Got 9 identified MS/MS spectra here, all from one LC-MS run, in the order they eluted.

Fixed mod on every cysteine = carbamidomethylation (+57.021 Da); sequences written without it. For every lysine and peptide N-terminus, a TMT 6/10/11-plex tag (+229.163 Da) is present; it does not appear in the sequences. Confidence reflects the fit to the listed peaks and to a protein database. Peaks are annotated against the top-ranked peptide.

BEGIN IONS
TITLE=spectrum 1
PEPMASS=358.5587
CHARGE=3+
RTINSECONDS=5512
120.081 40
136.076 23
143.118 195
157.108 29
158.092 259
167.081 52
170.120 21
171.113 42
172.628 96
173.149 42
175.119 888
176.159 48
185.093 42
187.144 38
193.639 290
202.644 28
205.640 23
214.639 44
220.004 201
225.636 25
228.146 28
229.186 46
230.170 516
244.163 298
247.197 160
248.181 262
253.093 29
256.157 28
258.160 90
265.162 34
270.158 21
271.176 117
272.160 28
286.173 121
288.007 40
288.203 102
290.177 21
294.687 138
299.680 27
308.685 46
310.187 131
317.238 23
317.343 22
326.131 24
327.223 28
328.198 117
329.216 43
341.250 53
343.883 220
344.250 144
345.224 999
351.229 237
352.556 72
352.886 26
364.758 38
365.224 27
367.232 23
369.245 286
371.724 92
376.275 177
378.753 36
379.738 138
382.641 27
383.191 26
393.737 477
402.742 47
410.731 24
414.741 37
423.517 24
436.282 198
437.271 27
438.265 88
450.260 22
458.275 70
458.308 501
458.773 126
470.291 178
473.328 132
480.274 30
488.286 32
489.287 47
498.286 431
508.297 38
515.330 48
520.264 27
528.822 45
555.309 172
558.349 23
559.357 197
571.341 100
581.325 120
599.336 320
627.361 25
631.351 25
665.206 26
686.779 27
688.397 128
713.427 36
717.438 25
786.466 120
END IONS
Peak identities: 175.119 -> y1 +R, 288.203 -> y2 +L, 345.224 -> y3 +G, 458.308 -> y4 +L, 559.357 -> y5 +T, 688.397 -> y6 +E, 193.639 -> b1^2 +R, 258.160 -> b2^2 +E, 308.685 -> b3^2 +T, 365.224 -> b4^2 +L, 786.466 -> b5 +G, 393.737 -> b5^2, 157.108 -> y1-H2O, 158.092 -> y1-NH3, 271.176 -> y2-NH3, 328.198 -> y3-NH3, 498.286 -> b2-NH3, 599.336 -> b3-NH3, 299.680 -> b3-H2O^2, 352.556 -> parent-H2O^3, 352.886 -> parent-NH3^3, 143.118 -> LG-CO internal, 171.113 -> LG internal, 272.160 -> TLG internal, 230.170 -> tag ion
Best hit: RETLGLR
P(correct): 99%
Modifications: only the fixed ones
Matched intensity: 52%
From protein: Rootletin (CROCC, Q5TZA2)

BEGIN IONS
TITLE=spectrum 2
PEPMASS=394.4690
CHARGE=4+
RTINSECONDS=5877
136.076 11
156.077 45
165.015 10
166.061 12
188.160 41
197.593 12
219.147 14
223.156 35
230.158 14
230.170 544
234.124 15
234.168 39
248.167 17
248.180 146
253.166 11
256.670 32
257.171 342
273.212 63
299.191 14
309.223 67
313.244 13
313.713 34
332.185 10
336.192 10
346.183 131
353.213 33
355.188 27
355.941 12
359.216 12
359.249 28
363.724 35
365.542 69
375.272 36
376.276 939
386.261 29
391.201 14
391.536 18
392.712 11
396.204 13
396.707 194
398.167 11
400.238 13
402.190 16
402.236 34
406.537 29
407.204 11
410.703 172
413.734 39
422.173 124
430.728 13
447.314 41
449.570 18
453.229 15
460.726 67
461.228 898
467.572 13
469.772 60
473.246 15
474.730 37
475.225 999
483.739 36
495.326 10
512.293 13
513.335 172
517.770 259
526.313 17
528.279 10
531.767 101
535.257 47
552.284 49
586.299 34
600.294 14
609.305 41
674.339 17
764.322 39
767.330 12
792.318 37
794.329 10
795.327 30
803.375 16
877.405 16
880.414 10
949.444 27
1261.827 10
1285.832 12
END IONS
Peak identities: 376.276 -> y1 +K, 513.335 -> y2 +H, 257.171 -> y2^2, 313.713 -> y3^2 +L, 359.216 -> b1 +E, 600.294 -> b9^2, 359.249 -> y1-NH3, 495.326 -> y2-H2O, 230.170 -> tag ion
Best hit: ESESASELHK
P(correct): 85%
Modifications: only the fixed ones
Matched intensity: 31%
From protein: Chromodomain-helicase-DNA-binding protein 1-like (CHD1L, Q86WJ1)

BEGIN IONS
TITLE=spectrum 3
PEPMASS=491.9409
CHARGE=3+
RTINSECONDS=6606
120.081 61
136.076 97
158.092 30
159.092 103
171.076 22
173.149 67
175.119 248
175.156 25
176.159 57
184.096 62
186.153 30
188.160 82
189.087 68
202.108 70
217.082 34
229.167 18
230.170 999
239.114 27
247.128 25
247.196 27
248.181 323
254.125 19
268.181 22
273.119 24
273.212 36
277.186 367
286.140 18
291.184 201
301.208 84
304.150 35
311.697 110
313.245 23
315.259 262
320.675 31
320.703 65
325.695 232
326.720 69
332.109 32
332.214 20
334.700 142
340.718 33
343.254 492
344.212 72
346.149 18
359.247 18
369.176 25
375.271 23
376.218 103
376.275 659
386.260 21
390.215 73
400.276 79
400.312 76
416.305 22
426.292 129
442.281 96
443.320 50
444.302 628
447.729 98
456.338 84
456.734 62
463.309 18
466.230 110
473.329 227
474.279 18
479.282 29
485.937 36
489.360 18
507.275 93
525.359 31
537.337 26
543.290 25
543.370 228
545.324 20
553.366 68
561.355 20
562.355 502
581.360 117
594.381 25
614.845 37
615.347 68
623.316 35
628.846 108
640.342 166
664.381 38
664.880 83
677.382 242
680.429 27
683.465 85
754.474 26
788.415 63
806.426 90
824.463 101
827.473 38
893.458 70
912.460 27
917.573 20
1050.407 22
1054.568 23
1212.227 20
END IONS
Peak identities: 376.275 -> y1 +K, 562.355 -> y2 +W, 677.382 -> y3 +D, 806.426 -> y4 +E, 893.458 -> y5 +S, 343.254 -> b1 +I, 444.302 -> b2 +T, 581.360 -> b3 +H, 291.184 -> b3^2, 334.700 -> b4^2 +S, 912.460 -> b6 +ED, 456.734 -> b6^2, 359.247 -> y1-NH3, 545.324 -> y2-NH3, 788.415 -> y4-H2O, 426.292 -> b2-H2O, 325.695 -> b4-H2O^2, 390.215 -> b5-H2O^2, 447.729 -> b6-H2O^2, 315.259 -> a1, 416.305 -> a2, 553.366 -> a3, 485.937 -> parent-H2O^3, 189.087 -> SE-CO internal, 217.082 -> SE internal, 239.114 -> TH internal, 332.109 -> SED internal, 159.092 -> immonium W, 230.170 -> tag ion
Best hit: ITHSEDWK
P(correct): 99%
Modifications: only the fixed ones
Matched intensity: 54%
From protein: Vascular endothelial growth factor D (VEGFD, O43915)

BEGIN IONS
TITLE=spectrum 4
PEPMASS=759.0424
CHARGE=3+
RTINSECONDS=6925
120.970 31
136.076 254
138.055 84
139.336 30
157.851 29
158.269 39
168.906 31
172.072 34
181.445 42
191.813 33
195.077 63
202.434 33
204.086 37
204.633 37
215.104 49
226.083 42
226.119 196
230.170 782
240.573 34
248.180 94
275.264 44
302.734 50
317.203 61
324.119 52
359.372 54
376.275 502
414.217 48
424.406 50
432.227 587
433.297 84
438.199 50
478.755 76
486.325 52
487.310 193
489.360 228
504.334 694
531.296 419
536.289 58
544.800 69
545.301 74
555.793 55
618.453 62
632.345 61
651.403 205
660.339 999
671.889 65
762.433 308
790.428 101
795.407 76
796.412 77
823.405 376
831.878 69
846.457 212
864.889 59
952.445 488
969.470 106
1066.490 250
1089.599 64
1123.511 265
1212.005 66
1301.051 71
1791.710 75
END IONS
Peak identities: 376.275 -> y1 +K, 504.334 -> y2 +Q, 651.403 -> y3 +F, 317.203 -> b1 +S, 432.227 -> b2 +D, 531.296 -> b3 +V, 660.339 -> b4 +E, 823.405 -> b5 +Y, 952.445 -> b6 +E, 1066.490 -> b7 +N, 1123.511 -> b8 +G, 486.325 -> y2-H2O, 487.310 -> y2-NH3, 762.433 -> y4-H2O, 414.217 -> b2-H2O, 632.345 -> a4, 795.407 -> a5, 172.072 -> NG internal, 215.104 -> DV internal, 226.119 -> PQ internal, 136.076 -> immonium Y, 230.170 -> tag ion, 796.412 -> a5 iso1
Best hit: SDVEYENGPQM(ox)EFQK
P(correct): 90%
Modifications: oxidation on M11
Matched intensity: 73%
From protein: Sickle tail protein homolog (KIAA1217, Q5T5P2)

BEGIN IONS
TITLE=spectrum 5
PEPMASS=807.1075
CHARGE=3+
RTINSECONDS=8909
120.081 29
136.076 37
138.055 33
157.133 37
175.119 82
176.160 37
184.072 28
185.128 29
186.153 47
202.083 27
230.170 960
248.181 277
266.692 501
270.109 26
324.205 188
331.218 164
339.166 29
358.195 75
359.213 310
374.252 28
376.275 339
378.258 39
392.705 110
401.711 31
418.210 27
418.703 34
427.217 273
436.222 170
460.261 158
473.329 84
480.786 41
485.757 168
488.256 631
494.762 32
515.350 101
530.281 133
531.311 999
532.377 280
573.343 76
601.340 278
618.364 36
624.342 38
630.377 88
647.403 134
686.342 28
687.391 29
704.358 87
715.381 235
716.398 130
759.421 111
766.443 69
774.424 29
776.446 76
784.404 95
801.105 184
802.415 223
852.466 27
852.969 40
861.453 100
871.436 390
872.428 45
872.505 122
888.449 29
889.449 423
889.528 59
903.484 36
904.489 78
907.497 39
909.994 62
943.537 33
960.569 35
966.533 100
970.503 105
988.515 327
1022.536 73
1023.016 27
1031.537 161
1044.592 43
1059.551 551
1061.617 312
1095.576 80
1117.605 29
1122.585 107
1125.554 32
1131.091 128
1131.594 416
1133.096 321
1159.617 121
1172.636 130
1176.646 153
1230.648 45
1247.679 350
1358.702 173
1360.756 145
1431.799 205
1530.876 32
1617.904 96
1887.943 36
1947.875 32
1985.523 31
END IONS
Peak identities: 376.275 -> y1 +K, 532.377 -> y2 +R, 266.692 -> y2^2, 647.403 -> y3 +D, 324.205 -> y3^2, 776.446 -> y4 +E, 889.528 -> y5 +L, 960.569 -> y6 +A, 480.786 -> y6^2, 1061.617 -> y7 +T, 531.311 -> y7^2, 1176.646 -> y8 +D, 1247.679 -> y9 +A, 624.342 -> y9^2, 1360.756 -> y10 +I, 1431.799 -> y11 +A, 716.398 -> y11^2, 1530.876 -> y12 +V, 1617.904 -> y13 +S, 852.969 -> y14^2 +S, 909.994 -> y15^2 +N, 966.533 -> y16^2 +L, 359.213 -> b1 +E, 488.256 -> b2 +E, 601.340 -> b3 +L, 715.381 -> b4 +N, 802.415 -> b5 +S, 889.449 -> b6 +S, 988.515 -> b7 +V, 1059.551 -> b8 +A, 1172.636 -> b9 +I, 1358.702 -> b11 +AD, 1887.943 -> b16, 515.350 -> y2-NH3, 630.377 -> y3-NH3, 759.421 -> y4-NH3, 872.505 -> y5-NH3, 943.537 -> y6-NH3, 1044.592 -> y7-NH3, 1159.617 -> y8-NH3, 1230.648 -> y9-NH3, 784.404 -> b5-H2O, 871.436 -> b6-H2O, 872.428 -> b6-NH3, 970.503 -> b7-H2O, 331.218 -> a1, 460.261 -> a2, 573.343 -> a3, 687.391 -> a4, 774.424 -> a5, 861.453 -> a6, 801.105 -> parent-H2O^3, 157.133 -> AI-CO internal, 184.072 -> NS-H2O internal, 185.128 -> AI internal, 202.083 -> NS internal, 230.170 -> tag ion
Best hit: EELNSSVAIADTALEDRK
P(correct): 99%
Modifications: only the fixed ones
Matched intensity: 75%
From protein: S1 RNA-binding domain-containing protein 1 (SRBD1, Q8N5C6)

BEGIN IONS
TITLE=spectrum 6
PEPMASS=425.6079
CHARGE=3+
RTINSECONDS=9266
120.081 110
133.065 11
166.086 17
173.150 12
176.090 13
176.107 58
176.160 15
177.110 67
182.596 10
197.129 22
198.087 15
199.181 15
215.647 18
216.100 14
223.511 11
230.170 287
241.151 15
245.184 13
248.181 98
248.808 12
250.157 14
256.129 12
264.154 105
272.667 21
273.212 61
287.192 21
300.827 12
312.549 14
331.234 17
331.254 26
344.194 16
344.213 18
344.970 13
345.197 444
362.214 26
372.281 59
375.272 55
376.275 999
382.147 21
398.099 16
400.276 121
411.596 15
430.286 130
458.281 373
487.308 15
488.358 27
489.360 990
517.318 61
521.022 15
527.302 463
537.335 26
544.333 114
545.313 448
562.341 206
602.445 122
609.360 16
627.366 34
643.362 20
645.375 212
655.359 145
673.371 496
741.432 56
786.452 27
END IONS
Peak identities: 376.275 -> y1 +K, 489.360 -> y2 +L, 245.184 -> y2^2, 602.445 -> y3 +I, 345.197 -> b1 +D, 458.281 -> b2 +L, 545.313 -> b3 +S, 673.371 -> b4 +Q, 786.452 -> b5 +I, 527.302 -> b3-H2O, 655.359 -> b4-H2O, 430.286 -> a2, 517.318 -> a3, 645.375 -> a4, 230.170 -> tag ion
Best hit: DLSQILK
P(correct): 95%
Modifications: only the fixed ones
Matched intensity: 75%

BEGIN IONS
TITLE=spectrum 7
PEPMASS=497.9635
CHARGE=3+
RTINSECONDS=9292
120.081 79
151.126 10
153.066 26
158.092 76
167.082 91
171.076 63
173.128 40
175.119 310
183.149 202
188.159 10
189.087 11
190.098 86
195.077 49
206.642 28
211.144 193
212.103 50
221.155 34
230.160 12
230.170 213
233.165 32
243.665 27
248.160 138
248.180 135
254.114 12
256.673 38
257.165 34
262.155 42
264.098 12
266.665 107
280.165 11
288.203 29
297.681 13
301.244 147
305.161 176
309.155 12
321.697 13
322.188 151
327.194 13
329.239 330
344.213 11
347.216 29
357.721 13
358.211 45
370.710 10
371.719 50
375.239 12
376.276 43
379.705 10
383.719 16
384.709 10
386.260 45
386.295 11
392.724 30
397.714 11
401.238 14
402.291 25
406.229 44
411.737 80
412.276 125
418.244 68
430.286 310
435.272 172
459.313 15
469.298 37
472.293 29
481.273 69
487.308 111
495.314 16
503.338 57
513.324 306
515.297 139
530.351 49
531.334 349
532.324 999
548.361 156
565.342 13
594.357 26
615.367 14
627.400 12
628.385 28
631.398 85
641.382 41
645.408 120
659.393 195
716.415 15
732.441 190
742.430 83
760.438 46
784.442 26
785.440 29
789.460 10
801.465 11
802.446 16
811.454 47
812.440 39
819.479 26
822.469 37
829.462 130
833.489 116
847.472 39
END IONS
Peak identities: 175.119 -> y1 +R, 322.188 -> y2 +F, 435.272 -> y3 +L, 532.324 -> y4 +P, 266.665 -> y4^2, 645.408 -> y5 +L, 732.441 -> y6 +S, 833.489 -> y7 +T, 481.273 -> y8^2 +Q, 329.239 -> b1 +V, 430.286 -> b2 +T, 531.334 -> b3 +T, 659.393 -> b4 +Q, 760.438 -> b5 +T, 847.472 -> b6 +S, 158.092 -> y1-NH3, 305.161 -> y2-NH3, 418.244 -> y3-NH3, 515.297 -> y4-NH3, 628.385 -> y5-NH3, 357.721 -> y6-H2O^2, 358.211 -> y6-NH3^2, 412.276 -> b2-H2O, 513.324 -> b3-H2O, 641.382 -> b4-H2O, 742.430 -> b5-H2O, 829.462 -> b6-H2O, 301.244 -> a1, 402.291 -> a2, 503.338 -> a3, 631.398 -> a4, 819.479 -> a6, 171.076 -> TS-H2O internal, 183.149 -> LP-CO internal, 189.087 -> TS internal, 211.144 -> LP internal, 120.081 -> immonium F, 230.170 -> tag ion
Best hit: VTTQTSLPLFR
P(correct): 99%
Modifications: only the fixed ones
Matched intensity: 73%
From protein: Sorting nexin-1 (SNX1, Q13596)

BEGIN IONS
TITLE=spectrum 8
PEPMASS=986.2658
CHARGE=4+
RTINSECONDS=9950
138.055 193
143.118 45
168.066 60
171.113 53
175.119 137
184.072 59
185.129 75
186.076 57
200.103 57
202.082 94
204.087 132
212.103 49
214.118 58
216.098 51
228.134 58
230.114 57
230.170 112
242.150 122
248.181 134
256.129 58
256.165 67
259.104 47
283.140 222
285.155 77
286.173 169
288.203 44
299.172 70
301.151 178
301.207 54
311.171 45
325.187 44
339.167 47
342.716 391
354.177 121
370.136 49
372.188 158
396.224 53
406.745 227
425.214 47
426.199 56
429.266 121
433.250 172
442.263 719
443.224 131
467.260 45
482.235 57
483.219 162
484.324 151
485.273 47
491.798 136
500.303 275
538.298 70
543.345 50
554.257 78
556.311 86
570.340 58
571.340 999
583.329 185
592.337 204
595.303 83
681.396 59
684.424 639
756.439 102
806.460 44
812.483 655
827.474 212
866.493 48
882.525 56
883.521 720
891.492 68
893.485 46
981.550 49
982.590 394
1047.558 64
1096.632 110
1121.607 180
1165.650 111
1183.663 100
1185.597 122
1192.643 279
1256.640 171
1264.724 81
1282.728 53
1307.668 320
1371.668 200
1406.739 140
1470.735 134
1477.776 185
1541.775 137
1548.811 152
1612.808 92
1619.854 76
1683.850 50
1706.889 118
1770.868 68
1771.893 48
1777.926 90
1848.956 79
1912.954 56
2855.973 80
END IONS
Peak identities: 175.119 -> y1 +R, 288.203 -> y2 +L, 484.324 -> y4 +PV, 756.439 -> y7 +GQS, 827.474 -> y8 +A, 301.207 -> b1 +A, 429.266 -> b2 +Q, 500.303 -> b3 +A, 571.340 -> b4 +A, 684.424 -> b5 +L, 812.483 -> b6 +Q, 883.521 -> b7 +A, 982.590 -> b8 +V, 1096.632 -> b9 +N, 1183.663 -> b10 +S, 1282.728 -> b11 +V, 981.550 -> y10-CH4SO, 1256.640 -> y13-CH4SO, 1371.668 -> y14-CH4SO, 1470.735 -> y15-CH4SO, 1541.775 -> y16-CH4SO, 1612.808 -> y17-CH4SO, 1683.850 -> y18-CH4SO, 1912.954 -> y21-CH4SO, 1185.597 -> y25-H2O^2, 866.493 -> b7-NH3, 1165.650 -> b10-H2O, 1264.724 -> b11-H2O, 543.345 -> a4, 212.103 -> AAS-H2O internal, 214.118 -> AAA internal, 230.114 -> AAS internal, 242.150 -> AAV internal, 256.165 -> AAL internal, 259.104 -> SGN internal, 283.140 -> VNS-H2O internal, 285.155 -> AVN internal, 299.172 -> QAV internal, 301.151 -> VNS internal, 372.188 -> AVNS internal, 230.170 -> tag ion
Best hit: AQAALQAVNSVQSGNLALAASAAAVDAGM(ox)AM(ox)AGQSPVLR
P(correct): 90%
Modifications: oxidation on M29 and oxidation on M31
Matched intensity: 52%
From protein: Polypyrimidine tract-binding protein 1 (PTBP1, P26599)

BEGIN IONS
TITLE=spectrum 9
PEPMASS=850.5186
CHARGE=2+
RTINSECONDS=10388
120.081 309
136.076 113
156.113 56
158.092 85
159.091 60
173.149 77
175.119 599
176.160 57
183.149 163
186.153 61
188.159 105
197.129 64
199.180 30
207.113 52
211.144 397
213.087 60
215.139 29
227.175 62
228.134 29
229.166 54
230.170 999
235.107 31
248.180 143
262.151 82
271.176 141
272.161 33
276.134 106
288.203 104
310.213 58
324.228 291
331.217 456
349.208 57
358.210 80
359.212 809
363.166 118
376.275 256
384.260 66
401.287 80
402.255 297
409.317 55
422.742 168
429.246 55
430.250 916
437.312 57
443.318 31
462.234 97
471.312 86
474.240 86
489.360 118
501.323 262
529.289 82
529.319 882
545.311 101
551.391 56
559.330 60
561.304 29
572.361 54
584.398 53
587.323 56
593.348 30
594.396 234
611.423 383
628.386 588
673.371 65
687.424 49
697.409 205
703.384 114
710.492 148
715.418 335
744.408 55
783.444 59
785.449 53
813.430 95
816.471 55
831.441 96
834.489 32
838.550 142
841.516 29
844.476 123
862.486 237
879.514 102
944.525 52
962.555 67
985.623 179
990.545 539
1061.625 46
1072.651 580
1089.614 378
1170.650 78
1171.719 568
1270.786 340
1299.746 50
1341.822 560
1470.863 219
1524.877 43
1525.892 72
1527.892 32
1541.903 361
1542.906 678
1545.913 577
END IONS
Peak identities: 175.119 -> y1 +R, 288.203 -> y2 +L, 401.287 -> y3 +I, 611.423 -> y5 +PL, 710.492 -> y6 +V, 838.550 -> y7 +Q, 985.623 -> y8 +F, 1072.651 -> y9 +S, 1171.719 -> y10 +V, 1270.786 -> y11 +V, 1341.822 -> y12 +A, 359.212 -> b1 +E, 430.250 -> b2 +A, 529.319 -> b3 +V, 628.386 -> b4 +V, 715.418 -> b5 +S, 862.486 -> b6 +F, 990.545 -> b7 +Q, 1089.614 -> b8 +V, 1299.746 -> b10 +PL, 158.092 -> y1-NH3, 271.176 -> y2-NH3, 384.260 -> y3-NH3, 594.396 -> y5-NH3, 697.409 -> b5-H2O, 844.476 -> b6-H2O, 331.217 -> a1, 402.255 -> a2, 501.323 -> a3, 687.424 -> a5, 834.489 -> a6, 962.555 -> a7, 1061.625 -> a8, 841.516 -> parent-H2O^2, 183.149 -> PL-CO internal, 197.129 -> VP internal, 199.180 -> LI-CO internal, 207.113 -> SF-CO internal, 211.144 -> PL internal, 227.175 -> LI internal, 228.134 -> QV internal, 235.107 -> SF internal, 276.134 -> FQ internal, 310.213 -> VPL internal, 324.228 -> PLI internal, 363.166 -> SFQ internal, 437.312 -> PLIL internal, 462.234 -> VSFQ internal, 120.081 -> immonium F, 230.170 -> tag ion
Best hit: EAVVSFQVPLILR
P(correct): 99%
Modifications: only the fixed ones
Matched intensity: 72%
From protein: SID1 transmembrane family member 2 (SIDT2, Q8NBJ9)
Probably mixed in: IGSSELQEFCPTILQQLDSR [z=3] - 262.151 -> y2, 703.384 -> b5, 816.471 -> b6, 944.525 -> b7, 1170.650 -> y10

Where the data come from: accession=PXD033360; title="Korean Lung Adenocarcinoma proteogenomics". Sample origin: Homo sapiens. Sample details: material: lung tissue; clinical group: never-smoker lung adenocarcinoma without EGFR or ALK alteration; extract: tryptic peptides, high-pH reversed-phase fraction, global proteome; fraction: 18. The sample was digested using trypsin. Spectra were recorded on Q Exactive using HCD fragmentation.